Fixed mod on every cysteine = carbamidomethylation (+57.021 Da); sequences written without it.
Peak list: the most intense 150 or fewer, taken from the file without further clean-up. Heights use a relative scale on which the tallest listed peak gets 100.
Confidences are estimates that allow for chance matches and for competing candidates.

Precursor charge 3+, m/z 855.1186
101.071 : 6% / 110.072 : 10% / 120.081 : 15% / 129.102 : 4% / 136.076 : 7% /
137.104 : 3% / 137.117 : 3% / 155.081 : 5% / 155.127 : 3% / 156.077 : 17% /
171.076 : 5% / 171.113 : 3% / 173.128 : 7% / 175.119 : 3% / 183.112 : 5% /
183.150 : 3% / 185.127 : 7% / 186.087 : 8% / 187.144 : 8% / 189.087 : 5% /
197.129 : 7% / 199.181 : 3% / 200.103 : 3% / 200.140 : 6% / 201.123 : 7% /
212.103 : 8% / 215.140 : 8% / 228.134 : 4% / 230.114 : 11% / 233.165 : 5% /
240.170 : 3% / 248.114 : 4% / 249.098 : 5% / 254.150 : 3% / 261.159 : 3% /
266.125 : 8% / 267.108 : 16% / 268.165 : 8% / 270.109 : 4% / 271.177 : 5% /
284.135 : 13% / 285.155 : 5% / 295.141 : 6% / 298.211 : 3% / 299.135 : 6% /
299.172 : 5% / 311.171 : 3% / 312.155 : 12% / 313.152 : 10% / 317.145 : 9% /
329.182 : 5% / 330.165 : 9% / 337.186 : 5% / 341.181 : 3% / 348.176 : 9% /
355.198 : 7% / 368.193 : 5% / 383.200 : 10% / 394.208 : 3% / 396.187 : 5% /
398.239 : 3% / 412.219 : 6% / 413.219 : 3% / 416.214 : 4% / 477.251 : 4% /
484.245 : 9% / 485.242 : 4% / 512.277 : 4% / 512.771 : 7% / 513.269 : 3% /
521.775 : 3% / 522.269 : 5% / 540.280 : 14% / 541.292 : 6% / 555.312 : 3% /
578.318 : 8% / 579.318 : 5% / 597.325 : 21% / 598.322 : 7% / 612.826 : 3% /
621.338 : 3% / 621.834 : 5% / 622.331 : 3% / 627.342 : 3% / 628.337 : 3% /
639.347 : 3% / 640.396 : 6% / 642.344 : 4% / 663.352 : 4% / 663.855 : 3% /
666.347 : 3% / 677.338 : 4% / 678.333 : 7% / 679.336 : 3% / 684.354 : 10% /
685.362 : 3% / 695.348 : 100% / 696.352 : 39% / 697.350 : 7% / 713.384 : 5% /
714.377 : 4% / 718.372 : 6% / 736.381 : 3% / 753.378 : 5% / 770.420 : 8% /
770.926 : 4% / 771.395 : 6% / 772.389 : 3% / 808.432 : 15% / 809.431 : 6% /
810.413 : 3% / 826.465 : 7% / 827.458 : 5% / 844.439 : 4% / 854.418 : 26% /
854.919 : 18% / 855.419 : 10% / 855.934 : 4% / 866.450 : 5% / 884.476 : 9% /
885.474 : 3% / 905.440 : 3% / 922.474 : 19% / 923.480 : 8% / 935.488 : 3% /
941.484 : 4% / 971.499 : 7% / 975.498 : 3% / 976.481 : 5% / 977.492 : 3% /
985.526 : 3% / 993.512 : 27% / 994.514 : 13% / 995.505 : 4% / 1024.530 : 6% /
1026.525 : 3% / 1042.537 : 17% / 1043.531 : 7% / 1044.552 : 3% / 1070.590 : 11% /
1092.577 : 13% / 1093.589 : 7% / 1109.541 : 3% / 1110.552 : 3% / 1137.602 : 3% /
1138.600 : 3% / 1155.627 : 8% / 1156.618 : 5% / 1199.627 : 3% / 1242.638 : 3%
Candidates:
1) LTDPGLSSLSALSTQVANLPNTVQH 99%
Mods: none
Elemental formula: C110H183N31O39
Calculated monoisotopic mass: 2562.3289 Da
Precursor error: +2.0 ppm
Protein: Transcription factor 20 (TCF20, Q9UGU0)
Protein's organism: Homo sapiens
Precursor neutral mass: 2562.334 Da
Labelled peaks:
101.07 → Imm-Q
110.07 → Imm-H
155.08 → int. PG
156.08 → y1
171.08 → int. ST-H2O
171.11 → int. GL
173.13 → int. LS-CO
183.11 → int. LS-H2O
185.13 → int. AL
186.09 → int. AN
187.14 → a2
189.09 → int. ST
197.13 → b2-H2O
200.14 → int. QV-CO
201.12 → int. LS
212.10 → int. PN
215.14 → b2
228.13 → int. QV
230.11 → int. TQ
266.13 → y2-H2O
267.11 → y2-NH3
268.17 → int. PGL
270.11 → int. DPG
284.14 → y2
285.16 → int. VAN
295.14 → int. PNT-H2O
299.14 → int. STQ-H2O
299.17 → int. QVA
311.17 → int. TQV-H2O
312.16 → b3-H2O
313.15 → int. PNT
317.15 → int. STQ
329.18 → int. TQV
330.17 → b3
348.18 → y6 2+
355.20 → int. PGLS
383.20 → y3
398.24 → int. VANL
412.22 → int. PNTV
413.22 → int. PNTV isotope
416.21 → int. STQV
484.25 → b5
540.28 → int. PNTVQ
555.31 → int. PGLSSL
597.33 → b6
598.32 → b6 isotope
666.35 → b7-H2O
677.34 → y6-H2O
684.35 → b7
685.36 → b7 isotope
695.35 → y6
696.35 → y6 isotope
697.35 → y6 2nd isotope
753.38 → b8-H2O
771.40 → b8
808.43 → y7
809.43 → y7 isotope
866.45 → b9-H2O
884.48 → b9
885.47 → b9 isotope
905.44 → y8-NH3
922.47 → y8
923.48 → y8 isotope
971.50 → b10
975.50 → y9-H2O
976.48 → y9-NH3
977.49 → y9-NH3 isotope
993.51 → y9
994.51 → y9 isotope
1024.53 → b11-H2O
1042.54 → b11
1092.58 → y10
1093.59 → y10 isotope
1137.60 → b12-H2O
1138.60 → b12-H2O isotope
1155.63 → b12

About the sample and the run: Organism(s): Homo sapiens. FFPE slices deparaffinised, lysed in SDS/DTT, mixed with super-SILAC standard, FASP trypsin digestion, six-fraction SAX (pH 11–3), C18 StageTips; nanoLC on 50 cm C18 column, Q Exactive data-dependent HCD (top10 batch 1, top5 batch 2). Recorded for this sample: material: formalin-fixed paraffin-embedded tumor tissue; clinical group: diffuse large B-cell lymphoma; mixed: patient tumor and super-SILAC cell line standard; extract: tryptic peptides, strong anion exchange fractionation. Fragmentation used: HCD.